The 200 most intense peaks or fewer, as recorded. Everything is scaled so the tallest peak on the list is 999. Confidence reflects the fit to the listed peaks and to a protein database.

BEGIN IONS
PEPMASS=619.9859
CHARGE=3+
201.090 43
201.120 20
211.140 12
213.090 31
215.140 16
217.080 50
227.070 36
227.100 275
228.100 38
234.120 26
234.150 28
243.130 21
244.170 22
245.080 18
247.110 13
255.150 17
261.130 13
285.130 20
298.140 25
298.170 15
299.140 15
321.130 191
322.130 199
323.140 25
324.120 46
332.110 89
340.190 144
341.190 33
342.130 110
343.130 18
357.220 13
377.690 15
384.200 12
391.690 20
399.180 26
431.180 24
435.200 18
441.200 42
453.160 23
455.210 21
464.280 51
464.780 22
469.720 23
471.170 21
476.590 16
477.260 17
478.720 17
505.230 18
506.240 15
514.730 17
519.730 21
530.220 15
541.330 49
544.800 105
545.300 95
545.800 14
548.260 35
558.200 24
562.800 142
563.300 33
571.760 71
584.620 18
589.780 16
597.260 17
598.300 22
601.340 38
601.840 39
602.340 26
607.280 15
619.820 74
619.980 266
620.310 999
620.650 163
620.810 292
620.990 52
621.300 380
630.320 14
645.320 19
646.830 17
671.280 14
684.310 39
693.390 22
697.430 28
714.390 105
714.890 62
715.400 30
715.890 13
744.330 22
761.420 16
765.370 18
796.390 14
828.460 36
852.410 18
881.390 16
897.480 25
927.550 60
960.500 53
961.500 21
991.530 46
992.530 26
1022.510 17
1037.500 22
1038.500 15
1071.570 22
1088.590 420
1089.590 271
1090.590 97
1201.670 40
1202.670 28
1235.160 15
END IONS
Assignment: VSEDPELPYMRPPLSK
P(correct): 90%
Also possible: -
PTMs: none; Elemental formula: C83H132N20O26S; Theoretical neutral mass: 1856.9342 Da; Mass error: +0.9 ppm; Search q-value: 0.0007; Organism: Rattus norvegicus; Measured neutral mass: 1856.936 Da; Peptide ends: one end was not made by the enzyme; Order not shown by the fragments: V1-D4, P5-E6, P12-K16
Annotation: [(1088.59, "y9"), (1089.59, "y9 13C"), (619.98, "precursor+++"), (342.13, "int. EDP"), (544.80, "y9++"), (714.39, "y12++"), (1090.59, "y9 13C2"), (545.30, "y9++ 13C"), (332.11, "int. SED"), (714.89, "y12++ 13C"), (541.33, "y5"), (991.53, "y8"), (324.12, "int. EDP-H2O"), (1201.67, "y10"), (601.84, "y10++ 13C"), (601.34, "y10++"), (828.46, "y7"), (548.26, "int. PYMR"), (1202.67, "y10 13C"), (697.43, "y6"), (992.53, "y8 13C"), (602.34, "y10++ 13C2"), (298.14, "b3-H2O"), (431.18, "b4"), (1071.57, "y9-NH3"), (455.21, "int. DPEL"), (471.17, "int. EDPE"), (645.32, "int. PYMRP"), (343.13, "int. EDP 13C"), (545.80, "y9++ 13C2")]

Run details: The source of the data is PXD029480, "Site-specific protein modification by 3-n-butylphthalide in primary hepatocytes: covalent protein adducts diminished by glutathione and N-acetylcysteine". The origin of the sample is Rattus norvegicus. Digested with trypsin. Instrument = Q Exactive HF-X.